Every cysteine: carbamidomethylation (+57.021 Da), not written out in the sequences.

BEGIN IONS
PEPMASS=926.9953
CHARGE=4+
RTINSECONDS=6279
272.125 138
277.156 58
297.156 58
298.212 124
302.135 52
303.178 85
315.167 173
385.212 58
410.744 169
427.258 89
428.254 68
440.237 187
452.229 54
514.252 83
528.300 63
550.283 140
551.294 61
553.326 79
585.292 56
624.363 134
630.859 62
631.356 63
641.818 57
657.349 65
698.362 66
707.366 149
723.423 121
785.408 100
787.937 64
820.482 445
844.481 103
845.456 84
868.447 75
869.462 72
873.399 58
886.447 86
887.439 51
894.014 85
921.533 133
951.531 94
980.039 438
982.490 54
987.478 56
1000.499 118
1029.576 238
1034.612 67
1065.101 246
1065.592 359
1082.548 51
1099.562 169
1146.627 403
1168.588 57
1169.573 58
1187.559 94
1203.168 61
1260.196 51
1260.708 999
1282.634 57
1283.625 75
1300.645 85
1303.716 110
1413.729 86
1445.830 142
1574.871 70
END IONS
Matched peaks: 1260.708 is y12, 820.482 is y8, 980.039 is y19(2+), 1146.627 is y22(2+), 1065.101 is y21(2+), 1029.576 is y20(2+), 440.237 is y4, 315.167 is int(TNV), 410.744 is y8(2+), 1099.562 is b10, 1445.830 is y14, 272.125 is int(VGD), 624.363 is y6, 921.533 is y9, 298.212 is b3, 723.423 is y7, 1000.499 is b9, 1303.716 is y25(2+), 844.481 is y16(2+), 785.408 is b7, 951.531 is y18(2+), 427.258 is b4, 886.447 is b8, 1413.729 is b13, 1300.645 is b12, 303.178 is y3, 894.014 is y17(2+), 553.326 is y5, 1283.625 is b12-NH3, 868.447 is b8-H2O, 869.462 is y25(3+), 1574.871 is y15, 428.254 is int(LEGK), 1034.612 is y10, 657.349 is b6, 787.937 is y15(2+), 631.356 is y12(2+) isotope, 528.300 is b5, 630.859 is y12(2+), 1203.168 is y23(2+), 1169.573 is b11-NH3, 385.212 is int(GDVL), 277.156 is int(IY), 297.156 is int(TNV-H2O), 1168.588 is b11-H2O, 1282.634 is b12-H2O, 982.490 is b9-H2O, 302.135 is int(AET), 1082.548 is b10-NH3, 1260.196 is y24(2+)
Match: IIAETEQTNVSNIYAVGDVLEGKPELTPVAIHAGR
Probability: 99%
Modifications: none | Molecular formula: C163H266N44O54 | Calculated mass: 3703.9421 Da | Share of listed intensity explained: 83% | Cleavages seen: 28 of 34 | Residues the ladder does not order: I1-A3, G22-K23, P24-E25, A33-R35

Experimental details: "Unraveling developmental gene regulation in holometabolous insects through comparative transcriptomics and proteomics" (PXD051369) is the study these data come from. Sample species: Bombyx mori. Sample conditions: material: whole animal; time: egg, freshly laid (white); stage: egg. Protein digestion was performed with trypsin. Acquisition details: instrument Orbitrap Exploris 480, fragmentation HCD.